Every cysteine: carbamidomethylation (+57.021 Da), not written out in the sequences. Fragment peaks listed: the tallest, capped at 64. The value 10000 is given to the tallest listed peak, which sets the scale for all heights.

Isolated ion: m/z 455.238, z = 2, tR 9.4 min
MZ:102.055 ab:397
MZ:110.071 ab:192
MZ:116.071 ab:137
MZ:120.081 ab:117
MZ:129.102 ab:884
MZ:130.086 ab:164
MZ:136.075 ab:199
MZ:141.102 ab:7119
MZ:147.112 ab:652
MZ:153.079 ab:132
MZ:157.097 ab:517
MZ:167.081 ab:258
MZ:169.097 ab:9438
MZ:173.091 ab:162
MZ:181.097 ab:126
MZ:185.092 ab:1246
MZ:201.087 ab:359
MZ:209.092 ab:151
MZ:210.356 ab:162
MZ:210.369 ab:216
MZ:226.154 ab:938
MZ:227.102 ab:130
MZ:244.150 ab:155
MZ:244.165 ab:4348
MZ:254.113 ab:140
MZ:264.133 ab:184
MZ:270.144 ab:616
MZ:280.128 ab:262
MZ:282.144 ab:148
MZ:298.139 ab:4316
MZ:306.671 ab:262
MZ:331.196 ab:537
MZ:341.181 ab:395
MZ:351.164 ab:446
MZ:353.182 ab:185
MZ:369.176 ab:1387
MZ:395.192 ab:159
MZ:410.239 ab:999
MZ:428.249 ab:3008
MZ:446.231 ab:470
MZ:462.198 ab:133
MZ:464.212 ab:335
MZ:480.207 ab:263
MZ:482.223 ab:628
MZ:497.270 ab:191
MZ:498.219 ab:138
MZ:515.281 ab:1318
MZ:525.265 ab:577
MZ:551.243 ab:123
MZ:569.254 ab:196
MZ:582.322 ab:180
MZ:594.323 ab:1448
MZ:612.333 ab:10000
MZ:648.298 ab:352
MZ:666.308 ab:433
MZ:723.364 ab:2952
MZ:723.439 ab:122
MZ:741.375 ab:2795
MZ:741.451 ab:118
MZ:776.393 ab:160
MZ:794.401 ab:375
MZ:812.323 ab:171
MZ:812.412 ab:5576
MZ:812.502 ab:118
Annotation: 102.055 imm. E, 129.102 y1-H2O, 130.086 y1-NH3, 141.102 a2, 147.112 y1, 157.097 internal PS-CO, 167.081 internal PS-H2O, 169.097 b2, 173.091 internal AE-CO, 185.092 internal PS, 201.087 internal AE, 209.092 internal EP-H2O, 226.154 y2-H2O, 227.102 internal EP, 244.165 y2, 264.133 internal PSP-H2O, 270.144 a3, 280.128 b3-H2O, 282.144 internal PSP, 298.139 b3, 306.671 y6 2+, 331.196 y3, 369.176 internal PSPS, 395.192 b4, 410.239 y4-H2O, 428.249 y4, 446.231 precursor-H2O 2+, 464.212 b5-H2O, 482.223 b5, 497.270 y5-H2O, 515.281 y5, 594.323 y6-H2O, 612.333 y6, 648.298 b7-H2O, 666.308 b7, 723.364 y7-H2O, 741.375 y7, 794.401 y8-H2O, 812.412 y8
Hits: {"PAEPSPSPK": "99%"}
Formula: C40H64N10O14 | Explained intensity: 93% | Bond coverage: 8 of 8 | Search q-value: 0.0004

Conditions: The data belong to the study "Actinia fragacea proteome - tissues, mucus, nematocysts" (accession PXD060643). Sample source (organism): Actinia fragacea. Recorded for this sample: extract: SDT buffer protein extract, trypsin digest. The proteins underwent trypsin digestion. For these measurements the instrument was Q Exactive HF and fragmentation was done by HCD.